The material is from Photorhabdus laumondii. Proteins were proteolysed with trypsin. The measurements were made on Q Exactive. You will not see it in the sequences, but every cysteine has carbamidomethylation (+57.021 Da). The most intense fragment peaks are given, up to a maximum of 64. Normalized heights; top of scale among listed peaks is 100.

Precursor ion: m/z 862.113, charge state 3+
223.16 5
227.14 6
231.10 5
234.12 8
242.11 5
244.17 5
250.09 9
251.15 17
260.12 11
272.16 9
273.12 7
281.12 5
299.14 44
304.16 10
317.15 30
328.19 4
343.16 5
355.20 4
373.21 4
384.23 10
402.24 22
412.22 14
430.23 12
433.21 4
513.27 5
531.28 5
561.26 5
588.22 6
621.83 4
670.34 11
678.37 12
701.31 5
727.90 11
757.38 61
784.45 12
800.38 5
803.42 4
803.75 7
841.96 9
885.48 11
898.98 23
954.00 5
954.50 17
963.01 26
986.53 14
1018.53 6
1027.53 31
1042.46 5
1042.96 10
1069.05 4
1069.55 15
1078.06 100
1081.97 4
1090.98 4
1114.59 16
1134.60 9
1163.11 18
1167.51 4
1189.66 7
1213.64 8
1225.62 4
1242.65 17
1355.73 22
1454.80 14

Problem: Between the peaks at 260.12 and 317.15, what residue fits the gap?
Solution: The gap is 57.03, which matches glycine (G), residue mass 57.02.

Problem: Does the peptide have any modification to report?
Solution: None.

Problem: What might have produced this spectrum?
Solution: SATGITEQNDIVLQQTKPVQEER (99%)

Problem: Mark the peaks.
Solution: y18^2 at 1078.06; y6 at 757.38; b4-H2O at 299.14; y17^2 at 1027.53; b4 at 317.15; b18^2 at 963.01; y15^2 at 898.98; y11 at 1355.73; a5 at 402.24; y20^2 at 1163.11; y10 at 1242.65; b18-NH3^2 at 954.50; y9 at 1114.59; y18-NH3^2 at 1069.55; y8 at 986.53; y12 at 1454.80; b5-H2O at 412.22; y13^2 at 784.45; b5 at 430.23; y11^2 at 678.37; y7 at 885.48; y12^2 at 727.90; b3 at 260.12; y2 at 304.16; int(TGI) at 272.16; y14^2 at 841.96; y19^2 at 1134.60; y21^2 at 1213.64; y17-H2O^2 at 1018.53; int(NDI) at 343.16; y4 at 561.26; b3-H2O at 242.11; b6-H2O at 513.27; b18-H2O^2 at 954.00; b6 at 531.28; int(TE) at 231.10; int(TGIT) at 373.21; int(DIV) at 328.19; y18-H2O^2 at 1069.05; y10^2 at 621.83; y3 at 433.21; y10-NH3 at 1225.62

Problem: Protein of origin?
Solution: Ribonuclease E (rne, A0A6L9JLK5), residues 887 to 909.